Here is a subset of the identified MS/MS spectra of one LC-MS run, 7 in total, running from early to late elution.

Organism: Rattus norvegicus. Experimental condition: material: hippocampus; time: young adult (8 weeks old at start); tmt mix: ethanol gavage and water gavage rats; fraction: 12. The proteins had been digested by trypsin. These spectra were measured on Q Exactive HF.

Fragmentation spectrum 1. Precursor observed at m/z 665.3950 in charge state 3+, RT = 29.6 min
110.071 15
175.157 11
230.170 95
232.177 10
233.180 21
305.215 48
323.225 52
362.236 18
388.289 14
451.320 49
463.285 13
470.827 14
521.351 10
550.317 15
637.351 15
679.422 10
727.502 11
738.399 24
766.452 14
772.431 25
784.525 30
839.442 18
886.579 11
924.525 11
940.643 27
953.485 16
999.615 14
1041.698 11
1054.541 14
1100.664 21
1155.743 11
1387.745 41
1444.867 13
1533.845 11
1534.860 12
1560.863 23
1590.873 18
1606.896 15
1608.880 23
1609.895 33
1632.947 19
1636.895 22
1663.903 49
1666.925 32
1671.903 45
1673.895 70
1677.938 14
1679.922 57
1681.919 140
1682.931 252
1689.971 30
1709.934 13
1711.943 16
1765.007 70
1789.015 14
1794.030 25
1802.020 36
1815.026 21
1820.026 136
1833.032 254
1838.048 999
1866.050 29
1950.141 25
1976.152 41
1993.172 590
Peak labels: 451.320 -> y_1; 940.643 -> y_3; 470.827 -> y_3++; 1041.698 -> y_4; 521.351 -> y_4++; 1155.743 -> y_5; 679.422 -> y_7++; 1444.867 -> y_8; 766.452 -> y_9++; 1632.947 -> y_10; 362.236 -> b_1; 463.285 -> b_2; 550.317 -> b_3; 637.351 -> b_4; 738.399 -> b_5; 839.442 -> b_6; 953.485 -> b_7; 1054.541 -> b_8; 772.431 -> b_10++; 305.215 -> whole tag
Proposed peptide: [TMTpro]-GTSSTTNTGK[TMTpro]K[TMTpro]
Posterior probability: 0.90
Close rivals: -
Mods: a TMTpro tag on the N-terminus, a TMTpro tag on K10 and a TMTpro tag on K11 | Precursor mass error: +0.3 ppm | Share of listed intensity explained: 10% | Cleavages seen: 9 of 10 | Source protein: Plasminogen (Plg, Q01177) | Position in protein: 386-396 | Stretches of unproven order: G9-K10

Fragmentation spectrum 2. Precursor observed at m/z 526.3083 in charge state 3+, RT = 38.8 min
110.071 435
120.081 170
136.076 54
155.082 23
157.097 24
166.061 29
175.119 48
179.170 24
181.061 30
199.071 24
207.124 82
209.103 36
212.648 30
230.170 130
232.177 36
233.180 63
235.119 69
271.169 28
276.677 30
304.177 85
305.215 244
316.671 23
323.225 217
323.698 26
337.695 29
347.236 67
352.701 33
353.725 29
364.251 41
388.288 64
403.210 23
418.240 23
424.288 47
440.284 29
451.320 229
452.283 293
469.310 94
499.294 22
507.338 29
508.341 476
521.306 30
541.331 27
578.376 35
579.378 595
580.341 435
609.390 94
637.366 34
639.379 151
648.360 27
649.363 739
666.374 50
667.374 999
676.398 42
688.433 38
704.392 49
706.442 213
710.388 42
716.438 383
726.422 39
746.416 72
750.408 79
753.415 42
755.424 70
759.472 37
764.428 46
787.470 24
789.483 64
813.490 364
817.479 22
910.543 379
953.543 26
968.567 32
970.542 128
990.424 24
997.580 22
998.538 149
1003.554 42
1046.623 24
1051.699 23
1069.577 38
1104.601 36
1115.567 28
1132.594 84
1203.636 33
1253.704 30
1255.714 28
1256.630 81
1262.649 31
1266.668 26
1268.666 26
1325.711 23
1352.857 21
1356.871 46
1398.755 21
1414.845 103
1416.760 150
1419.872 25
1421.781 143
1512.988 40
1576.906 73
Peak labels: 451.320 -> y_1; 508.341 -> y_2; 579.378 -> y_3; 716.438 -> y_4; 813.490 -> y_5; 910.543 -> y_6; 997.580 -> y_7; 499.294 -> y_7++; 452.283 -> b_1; 580.341 -> b_2; 667.374 -> b_3; 764.428 -> b_4; 998.538 -> b_6; 1069.577 -> b_7; 649.363 -> b_3-H2O; 746.416 -> b_4-H2O; 424.288 -> a_1; 639.379 -> a_3; 970.542 -> a_6; 1576.906 -> p; 207.124 -> int. PH-CO; 209.103 -> int. HA; 235.119 -> int. PH; 403.210 -> int. PPHA; 110.071 -> immonium H; 120.081 -> immonium F; 305.215 -> whole tag
Proposed peptide: [TMTpro]-FQSPPHAGK[TMTpro]
Posterior probability: 0.99
Close rivals: -
Mods: a TMTpro tag on the N-terminus and a TMTpro tag on K9 | Precursor mass error: +0.8 ppm | Share of listed intensity explained: 65% | Cleavages seen: 8 of 8 | Source protein: Enhancer trap locus 4 (Etl4, A0A8I6GEH8) | Position in protein: 1913-1921 | Stretches of unproven order: none

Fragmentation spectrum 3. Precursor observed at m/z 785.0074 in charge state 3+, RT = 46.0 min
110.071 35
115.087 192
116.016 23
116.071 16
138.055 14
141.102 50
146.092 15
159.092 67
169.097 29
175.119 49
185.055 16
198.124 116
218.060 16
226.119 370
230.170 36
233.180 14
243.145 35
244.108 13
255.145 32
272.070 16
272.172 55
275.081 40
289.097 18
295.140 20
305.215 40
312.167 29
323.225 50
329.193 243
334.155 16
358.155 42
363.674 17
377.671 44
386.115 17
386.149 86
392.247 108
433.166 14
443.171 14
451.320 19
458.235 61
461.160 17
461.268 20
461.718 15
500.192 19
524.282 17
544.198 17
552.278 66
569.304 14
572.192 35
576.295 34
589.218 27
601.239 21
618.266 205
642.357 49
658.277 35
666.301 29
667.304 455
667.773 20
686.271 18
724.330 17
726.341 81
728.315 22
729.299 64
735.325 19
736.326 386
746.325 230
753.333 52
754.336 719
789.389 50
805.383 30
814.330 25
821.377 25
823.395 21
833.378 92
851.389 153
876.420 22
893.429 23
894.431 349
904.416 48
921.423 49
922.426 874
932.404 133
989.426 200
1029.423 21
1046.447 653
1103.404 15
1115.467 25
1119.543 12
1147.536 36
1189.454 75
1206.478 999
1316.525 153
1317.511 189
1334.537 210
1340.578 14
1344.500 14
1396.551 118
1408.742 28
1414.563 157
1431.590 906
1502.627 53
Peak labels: 175.119 -> y_1; 272.172 -> y_2; 329.193 -> y_3; 458.235 -> y_4; 618.266 -> y_5; 746.325 -> y_6; 932.404 -> y_7; 989.426 -> y_8; 1046.447 -> y_9; 1206.478 -> y_10; 1334.537 -> y_11; 667.773 -> y_11++; 1431.590 -> y_12; 1502.627 -> y_13; 392.247 -> b_1; 552.278 -> b_2; 667.304 -> b_3; 754.336 -> b_4; 851.389 -> b_5; 922.426 -> b_6; 1147.536 -> b_8; 255.145 -> y_2-NH3; 312.167 -> y_3-NH3; 601.239 -> y_5-NH3; 728.315 -> y_6-H2O; 729.299 -> y_6-NH3; 1029.423 -> y_9-NH3; 1189.454 -> y_10-NH3; 1316.525 -> y_11-H2O; 1317.511 -> y_11-NH3; 1414.563 -> y_12-NH3; 736.326 -> b_4-H2O; 833.378 -> b_5-H2O; 904.416 -> b_6-H2O; 524.282 -> a_2; 726.341 -> a_4; 823.395 -> a_5; 894.431 -> a_6; 1119.543 -> a_8; 141.102 -> int. PA-CO; 169.097 -> int. PA; 198.124 -> int. PQ-CO; 218.060 -> int. C[Carbamidomethyl]G; 226.119 -> int. PQ; 244.108 -> int. GW; 275.081 -> int. C[Carbamidomethyl]GG; 289.097 -> int. QC[Carbamidomethyl]; 386.149 -> int. PQC[Carbamidomethyl]; 443.171 -> int. PQC[Carbamidomethyl]G; 461.160 -> int. C[Carbamidomethyl]GGW; 500.192 -> int. PQC[Carbamidomethyl]GG; 686.271 -> int. PQC[Carbamidomethyl]GGW; 159.092 -> immonium W; 305.215 -> whole tag
Proposed peptide: [TMTpro]-SC[Carbamidomethyl]DSPAPQC[Carbamidomethyl]GGWQC[Carbamidomethyl]EGPR
Posterior probability: 0.99
Close rivals: -
Mods: a TMTpro tag on the N-terminus, carbamidomethylation on C2, carbamidomethylation on C9 and carbamidomethylation on C14 | Precursor mass error: -0.1 ppm | Share of listed intensity explained: 86% | Cleavages seen: 17 of 17 | Source protein: Semaphorin-5A (Sema5a, D3ZTD8) | Position in protein: 569-586 | Stretches of unproven order: none

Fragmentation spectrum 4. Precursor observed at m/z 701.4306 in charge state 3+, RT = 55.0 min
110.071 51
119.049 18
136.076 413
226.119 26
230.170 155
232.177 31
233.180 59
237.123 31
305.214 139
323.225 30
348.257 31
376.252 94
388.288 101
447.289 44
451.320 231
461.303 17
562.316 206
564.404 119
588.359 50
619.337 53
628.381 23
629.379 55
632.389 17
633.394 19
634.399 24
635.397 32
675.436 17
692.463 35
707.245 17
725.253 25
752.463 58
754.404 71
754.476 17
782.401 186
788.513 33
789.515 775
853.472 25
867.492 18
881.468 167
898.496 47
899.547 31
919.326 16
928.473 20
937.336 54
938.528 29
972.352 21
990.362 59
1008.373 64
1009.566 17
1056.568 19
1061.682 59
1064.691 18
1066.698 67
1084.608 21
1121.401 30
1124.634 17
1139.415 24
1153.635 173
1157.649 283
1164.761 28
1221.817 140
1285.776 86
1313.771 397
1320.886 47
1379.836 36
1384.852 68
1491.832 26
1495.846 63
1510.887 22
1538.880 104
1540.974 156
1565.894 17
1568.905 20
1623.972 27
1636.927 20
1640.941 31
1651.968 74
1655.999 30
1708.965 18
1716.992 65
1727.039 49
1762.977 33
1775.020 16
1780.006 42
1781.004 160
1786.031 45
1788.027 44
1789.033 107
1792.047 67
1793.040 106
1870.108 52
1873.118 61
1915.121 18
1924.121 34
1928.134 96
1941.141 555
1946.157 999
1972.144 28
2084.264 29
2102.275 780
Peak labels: 451.320 -> y_1; 564.404 -> y_2; 692.463 -> y_3; 789.515 -> y_4; 1221.817 -> y_5; 1320.886 -> y_6; 1540.974 -> y_8; 1655.999 -> y_9; 1727.039 -> y_10; 376.252 -> b_1; 447.289 -> b_2; 562.316 -> b_3; 619.337 -> b_4; 782.401 -> b_5; 881.468 -> b_6; 1313.771 -> b_7; 1538.880 -> b_9; 1651.968 -> b_10; 675.436 -> y_3-NH3; 348.257 -> a_1; 754.404 -> a_5; 853.472 -> a_6; 1285.776 -> a_7; 1510.887 -> a_9; 1623.972 -> a_10; 2102.275 -> p; 752.463 -> int. GYVK[TMTpro]; 136.076 -> immonium Y; 305.214 -> whole tag
Proposed peptide: [TMTpro]-AADGYVK[TMTpro]PQIK[TMTpro]
Posterior probability: 0.99
Close rivals: -
Mods: a TMTpro tag on the N-terminus, a TMTpro tag on K7 and a TMTpro tag on K11 | Precursor mass error: -0.8 ppm | Share of listed intensity explained: 49% | Cleavages seen: 10 of 10 | Source protein: Signal transducer and activator of transcription 5B (Stat5b, P52632) | Position in protein: 695-705 | Stretches of unproven order: none

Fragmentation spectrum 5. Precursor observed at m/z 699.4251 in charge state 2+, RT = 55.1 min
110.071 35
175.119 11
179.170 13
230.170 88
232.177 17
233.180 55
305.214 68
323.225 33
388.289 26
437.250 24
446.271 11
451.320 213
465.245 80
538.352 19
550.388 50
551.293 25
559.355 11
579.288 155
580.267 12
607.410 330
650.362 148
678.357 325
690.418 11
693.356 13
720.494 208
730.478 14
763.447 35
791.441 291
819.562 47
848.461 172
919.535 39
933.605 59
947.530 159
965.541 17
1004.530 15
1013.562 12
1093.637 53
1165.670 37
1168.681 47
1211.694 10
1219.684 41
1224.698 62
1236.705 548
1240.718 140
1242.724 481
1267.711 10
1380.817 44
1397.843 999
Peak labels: 451.320 -> y_1; 550.388 -> y_2; 607.410 -> y_3; 720.494 -> y_4; 819.562 -> y_5; 933.605 -> y_6; 465.245 -> b_1; 579.288 -> b_2; 678.357 -> b_3; 791.441 -> b_4; 848.461 -> b_5; 947.530 -> b_6; 437.250 -> a_1; 551.293 -> a_2; 650.362 -> a_3; 763.447 -> a_4; 919.535 -> a_6; 690.418 -> p-H2O++; 1397.843 -> p; 305.214 -> whole tag
Proposed peptide: [TMTpro]-C[Carbamidomethyl]NVIGVK[TMTpro]
Posterior probability: 0.99
Close rivals: -
Mods: a TMTpro tag on the N-terminus, carbamidomethylation on C1 and a TMTpro tag on K7 | Precursor mass error: -0.1 ppm | Share of listed intensity explained: 65% | Cleavages seen: 6 of 6 | Source protein: Mitochondrial Rho GTPase (Rhot1, A1L1L6) | Position in protein: 434-440 | Stretches of unproven order: none

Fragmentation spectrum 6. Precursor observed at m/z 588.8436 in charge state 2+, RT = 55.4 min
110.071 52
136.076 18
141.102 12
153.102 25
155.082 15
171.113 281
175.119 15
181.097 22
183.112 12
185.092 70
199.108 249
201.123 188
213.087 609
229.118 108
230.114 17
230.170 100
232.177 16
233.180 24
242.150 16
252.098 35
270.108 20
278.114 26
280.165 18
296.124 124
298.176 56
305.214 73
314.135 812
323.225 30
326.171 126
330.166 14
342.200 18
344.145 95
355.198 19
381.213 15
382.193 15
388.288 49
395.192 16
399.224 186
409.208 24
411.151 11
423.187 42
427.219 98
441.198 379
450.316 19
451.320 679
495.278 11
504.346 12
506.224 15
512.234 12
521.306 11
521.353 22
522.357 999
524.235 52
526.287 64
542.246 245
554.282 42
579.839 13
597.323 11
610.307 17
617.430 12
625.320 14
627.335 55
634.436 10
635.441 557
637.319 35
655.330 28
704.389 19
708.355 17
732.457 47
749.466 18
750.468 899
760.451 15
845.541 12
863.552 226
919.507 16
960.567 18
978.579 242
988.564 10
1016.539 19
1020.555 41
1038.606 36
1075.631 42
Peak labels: 451.320 -> y_1; 522.357 -> y_2; 750.468 -> y_4; 863.552 -> y_5; 185.092 -> b_2; 314.135 -> b_3; 427.219 -> b_4; 526.287 -> b_5; 655.330 -> b_6; 504.346 -> y_2-H2O; 732.457 -> y_4-H2O; 845.541 -> y_5-H2O; 296.124 -> b_3-H2O; 409.208 -> b_4-H2O; 637.319 -> b_6-H2O; 708.355 -> b_7-H2O; 399.224 -> a_4; 627.335 -> a_6; 579.839 -> p-H2O++; 201.123 -> int. VE-CO; 229.118 -> int. VE; 342.200 -> int. ELV; 305.214 -> whole tag
Proposed peptide: [Acetyl]-AAELVEAK[TMTpro]
Posterior probability: 0.99
Close rivals: -
Mods: acetylation on the N-terminus and a TMTpro tag on K8 | Precursor mass error: +0.3 ppm | Share of listed intensity explained: 55% | Cleavages seen: 6 of 7 | Source protein: E3 SUMO-protein ligase PIAS4 (Pias4, A0A8I6A8J3) | Position in protein: 2-9 | Stretches of unproven order: A1-A2

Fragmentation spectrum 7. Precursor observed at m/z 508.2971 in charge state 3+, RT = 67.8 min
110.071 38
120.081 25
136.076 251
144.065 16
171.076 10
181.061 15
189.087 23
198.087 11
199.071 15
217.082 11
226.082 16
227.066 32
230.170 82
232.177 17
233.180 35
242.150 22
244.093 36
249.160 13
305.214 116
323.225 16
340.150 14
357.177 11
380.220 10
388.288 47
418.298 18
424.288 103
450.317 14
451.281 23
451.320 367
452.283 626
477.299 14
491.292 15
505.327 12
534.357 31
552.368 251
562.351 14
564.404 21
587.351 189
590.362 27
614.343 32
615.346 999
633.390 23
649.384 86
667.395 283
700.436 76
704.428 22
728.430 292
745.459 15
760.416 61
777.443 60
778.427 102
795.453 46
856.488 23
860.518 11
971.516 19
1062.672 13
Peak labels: 451.320 -> y_1; 552.368 -> y_2; 667.395 -> y_3; 795.453 -> y_4; 452.283 -> b_1; 615.346 -> b_2; 728.430 -> b_3; 856.488 -> b_4; 971.516 -> b_5; 534.357 -> y_2-H2O; 649.384 -> y_3-H2O; 777.443 -> y_4-H2O; 778.427 -> y_4-NH3; 424.288 -> a_1; 587.351 -> a_2; 700.436 -> a_3; 189.087 -> int. DT-CO; 199.071 -> int. DT-H2O; 217.082 -> int. DT; 242.150 -> int. LQ; 244.093 -> int. QD; 357.177 -> int. LQD; 120.081 -> immonium F; 136.076 -> immonium Y; 305.214 -> whole tag
Proposed peptide: [TMTpro]-FYLQDTK[TMTpro]
Posterior probability: 0.99
Close rivals: -
Mods: a TMTpro tag on the N-terminus and a TMTpro tag on K7 | Precursor mass error: +0.4 ppm | Share of listed intensity explained: 85% | Cleavages seen: 6 of 6 | Source protein: Sarcolemmal membrane-associated protein (Slmap, P0C219) | Position in protein: 67-73 | Stretches of unproven order: none